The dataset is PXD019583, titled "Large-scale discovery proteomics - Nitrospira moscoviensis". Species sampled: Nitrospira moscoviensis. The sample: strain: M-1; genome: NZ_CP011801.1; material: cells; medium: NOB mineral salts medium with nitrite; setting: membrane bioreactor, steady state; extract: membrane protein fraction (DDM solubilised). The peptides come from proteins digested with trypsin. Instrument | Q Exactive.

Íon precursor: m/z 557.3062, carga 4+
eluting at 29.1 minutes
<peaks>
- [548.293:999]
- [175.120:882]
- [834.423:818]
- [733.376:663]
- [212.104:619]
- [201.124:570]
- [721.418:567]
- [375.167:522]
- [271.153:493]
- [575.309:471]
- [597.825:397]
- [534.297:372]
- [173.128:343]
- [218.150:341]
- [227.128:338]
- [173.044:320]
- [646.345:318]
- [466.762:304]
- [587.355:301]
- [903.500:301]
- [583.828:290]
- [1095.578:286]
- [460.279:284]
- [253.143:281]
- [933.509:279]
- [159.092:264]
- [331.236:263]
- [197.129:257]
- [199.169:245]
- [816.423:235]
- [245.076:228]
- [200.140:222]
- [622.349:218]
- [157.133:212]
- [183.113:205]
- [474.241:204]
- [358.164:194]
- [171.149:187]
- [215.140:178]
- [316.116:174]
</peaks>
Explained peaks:
y2: 218.15
y3: 331.24
y4: 460.28
y5: 575.31
y6: 646.35
y7: 733.38
y8: 834.42
b5: 622.35
b6: 721.42
b8(2+): 466.76
b9: 1095.58
b9(2+): 548.29
b10(2+): 597.83
y2-18: 200.14
y2-17: 201.12
int VP: 197.13
int PN: 212.10
int DE: 245.08
int ADE: 316.12
int DEL: 358.16
int PNY: 375.17
imm(W): 159.09
Ranking:
  KWGIHVPNYVVVTSADELAK (99%)
Mods: none | Molecular formula: C103H160N26O29 | Error: +5.0 ppm | Explained intensity: 61% | Bonds covered: 12 of 19 | Protein: ATP-citrate lyase, beta subunit (aclB, A0A0K2G827) | Location: 15-34 | Taxon: Nitrospira moscoviensis | Neutral mass: 2225.196 Da